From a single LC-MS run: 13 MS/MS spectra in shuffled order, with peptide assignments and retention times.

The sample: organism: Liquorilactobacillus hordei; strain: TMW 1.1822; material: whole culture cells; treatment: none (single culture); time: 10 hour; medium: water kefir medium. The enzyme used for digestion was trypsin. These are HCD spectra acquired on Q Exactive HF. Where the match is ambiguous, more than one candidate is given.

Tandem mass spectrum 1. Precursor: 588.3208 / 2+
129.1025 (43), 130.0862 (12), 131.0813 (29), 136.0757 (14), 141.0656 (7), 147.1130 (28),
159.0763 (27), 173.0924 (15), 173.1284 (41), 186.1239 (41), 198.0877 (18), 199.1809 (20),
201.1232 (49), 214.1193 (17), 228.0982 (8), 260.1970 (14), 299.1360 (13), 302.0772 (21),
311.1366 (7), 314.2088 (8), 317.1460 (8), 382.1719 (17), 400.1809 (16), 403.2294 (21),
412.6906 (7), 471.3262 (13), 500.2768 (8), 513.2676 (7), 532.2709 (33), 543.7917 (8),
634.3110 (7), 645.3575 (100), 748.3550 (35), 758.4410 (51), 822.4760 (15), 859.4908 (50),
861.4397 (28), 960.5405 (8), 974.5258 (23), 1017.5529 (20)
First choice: ASGTTIIENAAK
Conf.: strong
What each peak is: 129.1025 [y1-18], 130.0862 [y1-17], 131.0813 [a2], 141.0656 [b2-18], 147.1130 [y1], 159.0763 [b2], 198.0877 [b3-18], 201.1232 [y2-17], 299.1360 [b4-18], 317.1460 [b4], 400.1809 [b5-18], 403.2294 [y4], 500.2768 [y10-18^2+], 513.2676 [b6-18], 532.2709 [y5], 543.7917 [y11-18^2+], 645.3575 [y6], 758.4410 [y7], 859.4908 [y8], 960.5405 [y9], 1017.5529 [y10]
RT: 49.6 min

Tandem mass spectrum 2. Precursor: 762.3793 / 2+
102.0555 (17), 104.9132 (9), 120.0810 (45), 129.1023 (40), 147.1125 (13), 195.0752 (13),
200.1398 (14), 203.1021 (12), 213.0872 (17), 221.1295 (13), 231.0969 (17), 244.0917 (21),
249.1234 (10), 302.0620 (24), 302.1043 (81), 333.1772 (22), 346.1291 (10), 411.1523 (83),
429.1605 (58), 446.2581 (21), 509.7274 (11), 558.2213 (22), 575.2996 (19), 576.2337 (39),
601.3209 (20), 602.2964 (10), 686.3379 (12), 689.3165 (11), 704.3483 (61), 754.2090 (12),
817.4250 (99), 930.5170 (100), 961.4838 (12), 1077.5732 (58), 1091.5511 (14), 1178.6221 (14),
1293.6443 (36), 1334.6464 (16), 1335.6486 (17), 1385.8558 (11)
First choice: ETDTFILEELADK
Conf.: very strong
What each peak is: 102.0555 [a1], 120.0810 [immonium F], 129.1023 [y1-18], 147.1125 [y1], 203.1021 [a2], 213.0872 [b2-18], 221.1295 [int. TF-28], 231.0969 [b2], 249.1234 [int. TF], 333.1772 [y3], 346.1291 [b3], 429.1605 [b4-18], 446.2581 [y4], 575.2996 [y5], 576.2337 [b5-18], 686.3379 [y6-18], 689.3165 [b6-18], 704.3483 [y6], 817.4250 [y7], 930.5170 [y8], 1077.5732 [y9], 1178.6221 [y10], 1293.6443 [y11]
RT: 100.1 min

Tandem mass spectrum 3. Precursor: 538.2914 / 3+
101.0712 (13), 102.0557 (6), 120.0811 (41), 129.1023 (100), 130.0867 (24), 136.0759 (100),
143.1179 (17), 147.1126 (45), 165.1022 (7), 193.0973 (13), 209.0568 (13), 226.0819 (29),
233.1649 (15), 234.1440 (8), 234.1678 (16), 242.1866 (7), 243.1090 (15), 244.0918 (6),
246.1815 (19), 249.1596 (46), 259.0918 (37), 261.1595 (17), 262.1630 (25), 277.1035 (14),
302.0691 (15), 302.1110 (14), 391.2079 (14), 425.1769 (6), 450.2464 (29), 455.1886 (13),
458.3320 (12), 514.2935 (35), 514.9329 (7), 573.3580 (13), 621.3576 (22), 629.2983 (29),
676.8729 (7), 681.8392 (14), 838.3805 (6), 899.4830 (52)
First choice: ENQTLKPNDDVLVK
Conf.: very strong
What each peak is: 101.0712 [immonium Q], 102.0557 [a1], 129.1023 [y1-18], 130.0867 [y1-17], 147.1126 [y1], 226.0819 [b2-18], 244.0918 [b2], 246.1815 [y2], 450.2464 [y8^2+], 455.1886 [b4-18], 458.3320 [y4], 514.2935 [y9^2+], 573.3580 [y5], 621.3576 [y11^2+], 676.8729 [y12-17^2+], 899.4830 [y8]
RT: 50.9 min

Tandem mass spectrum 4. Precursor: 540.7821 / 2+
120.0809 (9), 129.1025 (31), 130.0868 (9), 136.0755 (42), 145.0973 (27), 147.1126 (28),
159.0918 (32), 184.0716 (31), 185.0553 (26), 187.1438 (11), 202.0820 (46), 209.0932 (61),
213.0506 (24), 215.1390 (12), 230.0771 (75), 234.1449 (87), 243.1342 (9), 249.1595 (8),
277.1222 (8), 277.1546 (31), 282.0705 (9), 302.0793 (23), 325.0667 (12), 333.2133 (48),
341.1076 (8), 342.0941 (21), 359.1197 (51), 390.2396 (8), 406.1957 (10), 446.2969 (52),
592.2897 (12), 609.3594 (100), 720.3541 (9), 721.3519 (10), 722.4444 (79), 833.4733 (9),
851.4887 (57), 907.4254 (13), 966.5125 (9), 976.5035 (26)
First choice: NDELYLVSK
Conf.: very strong
What each peak is: 129.1025 [y1-18], 130.0868 [y1-17], 136.0755 [immonium Y], 147.1126 [y1], 202.0820 [a2], 213.0506 [b2-17], 215.1390 [y4-17^2+], 230.0771 [b2], 234.1449 [y2], 243.1342 [int. EL], 249.1595 [int. LY-28], 277.1546 [int. LY], 333.2133 [y3], 341.1076 [b3-18], 342.0941 [b3-17], 359.1197 [b3], 390.2396 [int. LYL], 406.1957 [int. ELY], 446.2969 [y4], 609.3594 [y5], 722.4444 [y6], 833.4733 [y7-18], 851.4887 [y7], 966.5125 [y8]
RT: 63.3 min

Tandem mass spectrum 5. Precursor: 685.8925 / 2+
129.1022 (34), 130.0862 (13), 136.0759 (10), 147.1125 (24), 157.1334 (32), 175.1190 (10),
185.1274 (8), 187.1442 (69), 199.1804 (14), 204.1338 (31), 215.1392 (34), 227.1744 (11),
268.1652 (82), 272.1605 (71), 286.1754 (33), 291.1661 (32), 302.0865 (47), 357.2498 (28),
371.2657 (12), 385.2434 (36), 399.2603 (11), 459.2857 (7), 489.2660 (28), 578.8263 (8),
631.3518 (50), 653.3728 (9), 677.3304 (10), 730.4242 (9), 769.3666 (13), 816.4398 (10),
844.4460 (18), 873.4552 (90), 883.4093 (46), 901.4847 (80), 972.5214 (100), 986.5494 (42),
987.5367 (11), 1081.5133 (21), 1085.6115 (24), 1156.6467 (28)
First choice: TLGLIGYGHIAQK
Conf.: very strong
What each peak is: 129.1022 [y1-18], 130.0862 [y1-17], 136.0759 [immonium Y], 147.1125 [y1], 187.1442 [a2], 215.1392 [b2], 272.1605 [b3], 357.2498 [a4], 385.2434 [b4], 578.8263 [y11^2+], 653.3728 [y6], 816.4398 [y7], 873.4552 [y8], 986.5494 [y9], 1156.6467 [y11]
Likely co-fragmented peptide: ATLIAGNVATAAAAR (2+, m/z 685.89): 175.1190 [y1], 286.1754 [b3], 399.2603 [b4], 631.3518 [y7], 730.4242 [y8], 901.4847 [y10], 972.5214 [y11], 1085.6115 [y12]
RT: 67.9 min

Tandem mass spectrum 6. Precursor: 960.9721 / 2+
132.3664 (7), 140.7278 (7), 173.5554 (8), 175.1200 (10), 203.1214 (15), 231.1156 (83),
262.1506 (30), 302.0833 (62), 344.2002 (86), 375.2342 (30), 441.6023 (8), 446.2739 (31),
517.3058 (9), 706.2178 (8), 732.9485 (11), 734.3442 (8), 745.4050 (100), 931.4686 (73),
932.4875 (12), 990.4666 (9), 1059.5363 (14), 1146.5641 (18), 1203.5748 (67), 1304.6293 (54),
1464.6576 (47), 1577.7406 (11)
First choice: VMILC[+57.0215]TGSQGEPMAALSR
Conf.: very strong
What each peak is: 175.1200 [y1], 203.1214 [a2], 231.1156 [b2], 262.1506 [y2], 344.2002 [b3], 375.2342 [y3], 446.2739 [y4], 517.3058 [y5], 745.4050 [y7], 931.4686 [y9], 990.4666 [b9], 1059.5363 [y10], 1146.5641 [y11], 1203.5748 [y12], 1304.6293 [y13], 1464.6576 [y14], 1577.7406 [y15]
RT: 87.3 min

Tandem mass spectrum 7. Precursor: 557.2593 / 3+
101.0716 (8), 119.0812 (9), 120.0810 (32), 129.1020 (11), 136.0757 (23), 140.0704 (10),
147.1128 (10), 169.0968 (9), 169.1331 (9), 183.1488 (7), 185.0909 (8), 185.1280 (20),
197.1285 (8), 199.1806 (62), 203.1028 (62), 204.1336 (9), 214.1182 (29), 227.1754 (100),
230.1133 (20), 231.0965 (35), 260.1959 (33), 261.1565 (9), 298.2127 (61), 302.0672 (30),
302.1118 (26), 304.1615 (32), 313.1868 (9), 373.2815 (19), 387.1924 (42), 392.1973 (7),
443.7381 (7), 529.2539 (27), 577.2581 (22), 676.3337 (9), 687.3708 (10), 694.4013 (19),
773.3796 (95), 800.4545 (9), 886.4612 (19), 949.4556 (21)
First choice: TETQNFGSYLHMGGK
Conf.: very strong
What each peak is: 101.0716 [immonium Q], 120.0810 [immonium F], 129.1020 [y1-18], 136.0757 [immonium Y], 147.1128 [y1], 203.1028 [a2], 204.1336 [y2], 231.0965 [b2], 261.1565 [y3], 392.1973 [y4], 529.2539 [y5], 949.4556 [y9]
RT: 71.7 min

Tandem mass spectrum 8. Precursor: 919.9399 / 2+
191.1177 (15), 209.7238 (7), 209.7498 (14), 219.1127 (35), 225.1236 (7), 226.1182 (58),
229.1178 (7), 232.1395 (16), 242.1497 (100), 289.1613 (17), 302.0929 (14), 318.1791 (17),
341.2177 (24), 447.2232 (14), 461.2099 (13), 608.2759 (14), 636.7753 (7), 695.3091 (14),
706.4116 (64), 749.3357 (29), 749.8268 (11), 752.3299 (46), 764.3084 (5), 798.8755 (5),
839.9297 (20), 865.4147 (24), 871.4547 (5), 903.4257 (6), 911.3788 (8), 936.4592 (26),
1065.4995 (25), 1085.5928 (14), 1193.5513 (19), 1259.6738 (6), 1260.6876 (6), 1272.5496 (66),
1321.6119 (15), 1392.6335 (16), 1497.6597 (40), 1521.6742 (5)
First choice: AFVEAQQEALGSFGDNR
Conf.: very strong
What each peak is: 191.1177 [a2], 219.1127 [b2], 289.1613 [y2], 318.1791 [b3], 447.2232 [b4], 461.2099 [y4], 608.2759 [y5], 695.3091 [y6], 752.3299 [y7], 865.4147 [y8], 903.4257 [b8], 936.4592 [y9], 1065.4995 [y10], 1193.5513 [y11], 1321.6119 [y12]
Likely co-fragmented peptide: LQVPQPTYFGSGTDDGR (2+, m/z 919.44): 232.1395 [y2], 242.1497 [b2], 341.2177 [b3], 911.3788 [y9], 1272.5496 [y12], 1497.6597 [y14]
RT: 76.5 min

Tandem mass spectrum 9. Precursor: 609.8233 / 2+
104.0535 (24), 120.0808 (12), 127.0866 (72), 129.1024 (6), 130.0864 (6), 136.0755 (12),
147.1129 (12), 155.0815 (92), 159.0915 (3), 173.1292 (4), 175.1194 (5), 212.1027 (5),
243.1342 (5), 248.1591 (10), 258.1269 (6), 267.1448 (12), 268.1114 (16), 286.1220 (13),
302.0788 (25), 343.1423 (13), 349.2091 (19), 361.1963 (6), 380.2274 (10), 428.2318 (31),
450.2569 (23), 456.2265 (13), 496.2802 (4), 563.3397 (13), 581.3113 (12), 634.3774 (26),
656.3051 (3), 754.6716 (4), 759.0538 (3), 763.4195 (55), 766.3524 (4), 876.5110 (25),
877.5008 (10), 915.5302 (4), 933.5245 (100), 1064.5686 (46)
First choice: GPMGLEALTTTK
Conf.: very strong
What each peak is: 104.0535 [immonium M], 127.0866 [a2], 129.1024 [y1-18], 130.0864 [y1-17], 147.1129 [y1], 155.0815 [b2], 243.1342 [int. LE], 248.1591 [y2], 258.1269 [a3], 268.1114 [b3-18], 286.1220 [b3], 343.1423 [b4], 349.2091 [y3], 428.2318 [a5], 450.2569 [y4], 456.2265 [b5], 563.3397 [y5], 581.3113 [y11^2+], 634.3774 [y6], 656.3051 [b7], 763.4195 [y7], 876.5110 [y8], 933.5245 [y9], 1064.5686 [y10]
RT: 74.6 min

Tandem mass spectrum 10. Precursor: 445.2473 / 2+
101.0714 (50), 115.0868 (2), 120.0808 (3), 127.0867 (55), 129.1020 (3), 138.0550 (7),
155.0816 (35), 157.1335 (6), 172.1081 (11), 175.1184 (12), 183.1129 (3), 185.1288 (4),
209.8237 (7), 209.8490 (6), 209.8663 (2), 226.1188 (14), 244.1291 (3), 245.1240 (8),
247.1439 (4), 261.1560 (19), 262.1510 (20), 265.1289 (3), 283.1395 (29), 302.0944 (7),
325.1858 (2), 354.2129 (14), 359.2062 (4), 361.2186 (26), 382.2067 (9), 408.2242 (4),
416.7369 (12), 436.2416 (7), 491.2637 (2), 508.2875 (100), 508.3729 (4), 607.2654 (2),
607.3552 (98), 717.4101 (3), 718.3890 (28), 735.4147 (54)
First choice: GPQVFVSR
Conf.: very strong
What each peak is: 101.0714 [immonium Q], 120.0808 [immonium F], 127.0867 [a2], 155.0816 [b2], 175.1184 [y1], 226.1188 [int. PQ], 245.1240 [y2-17], 247.1439 [int. VF], 262.1510 [y2], 265.1289 [b3-18], 283.1395 [b3], 325.1858 [int. PQV], 354.2129 [a4], 359.2062 [y6-18^2+], 361.2186 [y3], 382.2067 [b4], 408.2242 [y7-17^2+], 416.7369 [y7^2+], 436.2416 [p-18^2+], 491.2637 [y4-17], 508.2875 [y4], 607.3552 [y5], 717.4101 [y6-18], 718.3890 [y6-17], 735.4147 [y6]
RT: 44.1 min

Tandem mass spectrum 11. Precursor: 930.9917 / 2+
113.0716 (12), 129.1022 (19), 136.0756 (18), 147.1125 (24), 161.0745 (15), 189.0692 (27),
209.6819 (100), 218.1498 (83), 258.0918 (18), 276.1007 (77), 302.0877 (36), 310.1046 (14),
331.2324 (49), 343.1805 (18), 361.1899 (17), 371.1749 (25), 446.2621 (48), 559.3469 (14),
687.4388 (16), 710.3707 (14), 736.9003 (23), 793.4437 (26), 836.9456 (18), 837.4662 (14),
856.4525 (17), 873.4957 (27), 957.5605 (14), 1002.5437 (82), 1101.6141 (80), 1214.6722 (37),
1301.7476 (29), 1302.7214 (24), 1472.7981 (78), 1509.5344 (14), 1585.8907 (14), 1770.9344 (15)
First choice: GMSIGNSLVEADKIDLAK
Conf.: very strong
What each peak is: 129.1022 [y1-18], 147.1125 [y1], 161.0745 [a2], 189.0692 [b2], 218.1498 [y2], 258.0918 [b3-18], 276.1007 [b3], 331.2324 [y3], 371.1749 [b4-18], 446.2621 [y4], 559.3469 [y5], 687.4388 [y6], 736.9003 [y14^2+], 793.4437 [y15^2+], 873.4957 [y8], 1002.5437 [y9], 1101.6141 [y10], 1301.7476 [y12], 1472.7981 [y14], 1585.8907 [y15]
RT: 84.5 min

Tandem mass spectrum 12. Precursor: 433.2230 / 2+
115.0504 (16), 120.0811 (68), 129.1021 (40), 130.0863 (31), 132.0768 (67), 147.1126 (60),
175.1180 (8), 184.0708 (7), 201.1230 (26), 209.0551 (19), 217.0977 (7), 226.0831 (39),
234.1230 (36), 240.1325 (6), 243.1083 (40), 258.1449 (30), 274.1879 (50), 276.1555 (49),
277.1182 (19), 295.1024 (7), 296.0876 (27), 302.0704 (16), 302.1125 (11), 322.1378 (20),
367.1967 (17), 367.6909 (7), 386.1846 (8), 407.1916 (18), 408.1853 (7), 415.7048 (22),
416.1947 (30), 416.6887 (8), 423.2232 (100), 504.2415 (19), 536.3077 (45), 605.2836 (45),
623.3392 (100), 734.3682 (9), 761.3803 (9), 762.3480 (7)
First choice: NQSIFEK
Conf.: very strong
What each peak is: 120.0811 [immonium F], 129.1021 [y1-18], 130.0863 [y1-17], 147.1126 [y1], 201.1230 [int. SI], 226.0831 [b2-17], 243.1083 [b2], 258.1449 [y2-18], 276.1555 [y2], 277.1182 [int. FE], 367.1967 [y6-18^2+], 367.6909 [y6-17^2+], 423.2232 [y3], 536.3077 [y4], 623.3392 [y5], 734.3682 [y6-17]
RT: 41.5 min

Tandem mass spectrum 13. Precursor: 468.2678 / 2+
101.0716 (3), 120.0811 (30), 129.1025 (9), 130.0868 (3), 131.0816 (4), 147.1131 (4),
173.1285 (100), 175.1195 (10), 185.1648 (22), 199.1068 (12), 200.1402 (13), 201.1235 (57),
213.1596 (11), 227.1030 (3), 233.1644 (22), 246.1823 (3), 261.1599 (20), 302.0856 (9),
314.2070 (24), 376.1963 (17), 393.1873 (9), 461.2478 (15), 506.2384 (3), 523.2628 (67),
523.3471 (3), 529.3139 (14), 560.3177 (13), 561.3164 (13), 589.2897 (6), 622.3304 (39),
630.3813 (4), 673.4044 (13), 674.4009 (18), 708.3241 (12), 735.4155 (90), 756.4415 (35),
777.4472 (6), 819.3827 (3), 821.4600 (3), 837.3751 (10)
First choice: TVLVFGGSR
Conf.: very strong
What each peak is: 120.0811 [immonium F], 173.1285 [a2], 175.1195 [y1], 185.1648 [int. VL-28], 201.1235 [b2], 213.1596 [int. VL], 314.2070 [b3], 376.1963 [y4], 506.2384 [y5-17], 523.2628 [y5], 622.3304 [y6], 735.4155 [y7]
RT: 64.8 min